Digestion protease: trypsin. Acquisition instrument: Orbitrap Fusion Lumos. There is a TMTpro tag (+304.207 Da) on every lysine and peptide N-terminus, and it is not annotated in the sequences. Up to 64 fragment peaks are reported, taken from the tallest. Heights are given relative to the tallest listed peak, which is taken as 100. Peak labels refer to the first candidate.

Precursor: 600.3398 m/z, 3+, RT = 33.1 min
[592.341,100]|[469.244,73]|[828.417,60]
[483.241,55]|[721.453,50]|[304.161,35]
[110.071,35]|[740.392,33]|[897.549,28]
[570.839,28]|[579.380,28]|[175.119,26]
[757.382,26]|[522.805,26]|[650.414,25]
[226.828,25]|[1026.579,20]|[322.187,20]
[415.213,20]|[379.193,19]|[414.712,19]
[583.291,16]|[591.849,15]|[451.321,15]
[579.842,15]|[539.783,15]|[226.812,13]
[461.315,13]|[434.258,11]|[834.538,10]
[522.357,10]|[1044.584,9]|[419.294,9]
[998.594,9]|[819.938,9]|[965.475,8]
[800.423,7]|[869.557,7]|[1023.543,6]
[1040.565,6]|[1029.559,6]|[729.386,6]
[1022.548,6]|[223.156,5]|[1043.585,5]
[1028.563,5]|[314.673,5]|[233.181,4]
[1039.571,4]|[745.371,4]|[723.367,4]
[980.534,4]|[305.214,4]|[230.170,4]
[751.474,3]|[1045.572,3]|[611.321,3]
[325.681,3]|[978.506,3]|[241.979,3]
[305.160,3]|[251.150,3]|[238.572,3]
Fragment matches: 451.321 -> y1 +K | 522.357 -> y2 +A | 579.380 -> y3 +G | 650.414 -> y4 +A | 721.453 -> y5 +A | 834.538 -> y6 +I | 434.258 -> b1 +E | 314.673 -> b3++ +HG | 757.382 -> b4 +E | 379.193 -> b4++ | 828.417 -> b5 +A | 414.712 -> b5++ | 965.475 -> b6 +H | 483.241 -> b6++ | 539.783 -> b7++ +I | 729.386 -> a4 | 800.423 -> a5 | 322.187 -> internal AHI | 110.071 -> immonium H | 305.214 -> whole tag | 415.213 -> b5++ iso1
Best match: EHGEAHIAAGAK
Certainty: favoured, 65%
Other possibilities: EHGEAHLAAGAK, outside chance, 35%
The sequence fits with Ile and with Leu.